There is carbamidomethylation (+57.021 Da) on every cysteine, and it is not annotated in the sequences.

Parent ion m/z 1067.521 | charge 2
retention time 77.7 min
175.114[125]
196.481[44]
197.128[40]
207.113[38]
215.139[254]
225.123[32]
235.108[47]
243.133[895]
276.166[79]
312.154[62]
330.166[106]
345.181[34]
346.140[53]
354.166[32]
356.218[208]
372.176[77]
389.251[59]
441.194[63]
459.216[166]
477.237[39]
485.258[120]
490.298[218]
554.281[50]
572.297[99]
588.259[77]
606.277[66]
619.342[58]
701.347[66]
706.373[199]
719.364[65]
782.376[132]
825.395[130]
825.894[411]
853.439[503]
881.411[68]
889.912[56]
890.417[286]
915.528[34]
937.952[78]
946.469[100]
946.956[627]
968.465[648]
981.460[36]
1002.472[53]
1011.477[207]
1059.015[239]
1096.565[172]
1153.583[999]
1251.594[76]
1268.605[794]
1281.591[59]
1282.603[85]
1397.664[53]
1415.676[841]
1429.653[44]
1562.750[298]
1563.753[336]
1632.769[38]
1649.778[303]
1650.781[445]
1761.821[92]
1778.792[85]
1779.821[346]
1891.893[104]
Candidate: IEIESFFDGKDFSETLTR
Posterior probability: 99%
Modifications: none
Calculated monoisotopic mass: 2133.0266 Da
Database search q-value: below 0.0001
Protein match: Endoplasmic reticulum chaperone BiP (SMACR_06157, A0A8S8ZYZ2)
Species: Sordaria macrospora
Measured neutral mass: 2133.027 Da
Residues the ladder does not order: I1-E2, T17-R18
Marked peaks:
| m/z | ion |
|---|---|
| 207.113 | int. SF-CO |
| 215.139 | a2 |
| 225.123 | b2-H2O |
| 235.108 | int. SF |
| 243.133 | b2 |
| 276.166 | y2 |
| 312.154 | int. IES-H2O |
| 330.166 | int. IES |
| 354.166 | int. EIE-H2O |
| 356.218 | b3 |
| 372.176 | int. EIE |
| 389.251 | y3 |
| 477.237 | int. IESF |
| 485.258 | b4 |
| 490.298 | y4 |
| 554.281 | b5-H2O |
| 572.297 | b5 |
| 619.342 | y5 |
| 701.347 | b6-H2O |
| 706.373 | y6 |
| 719.364 | b6 |
| 825.395 | y14++ |
| 853.439 | y7 |
| 881.411 | y15-NH3++ |
| 889.912 | y15++ |
| 937.952 | y16-NH3++ |
| 946.469 | y16++ |
| 968.465 | y8 |
| 981.460 | b8 |
| 1002.472 | y17-NH3++ |
| 1059.015 | prec-NH3++ |
| 1096.565 | y9 |
| 1153.583 | y10 |
| 1251.594 | y11-NH3 |
| 1268.605 | y11 |
| 1281.591 | b11 |
| 1282.603 | b11 iso1 |
| 1397.664 | y12-H2O |
| 1415.676 | y12 |
| 1562.750 | y13 |
| 1563.753 | y13 iso1 |
| 1632.769 | y14-NH3 |
| 1649.778 | y14 |
| 1650.781 | y14 iso1 |
| 1891.893 | y16 |

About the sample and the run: The biological source of the sample is Sordaria macrospora. Sample conditions: strain: R19027 (wild type); genotype: wild type; genome: PRJNA391581; material: mycelium; time: 7 days; medium: BMM liquid medium; method: trypsin digestion, pH 8. The protease used was trypsin.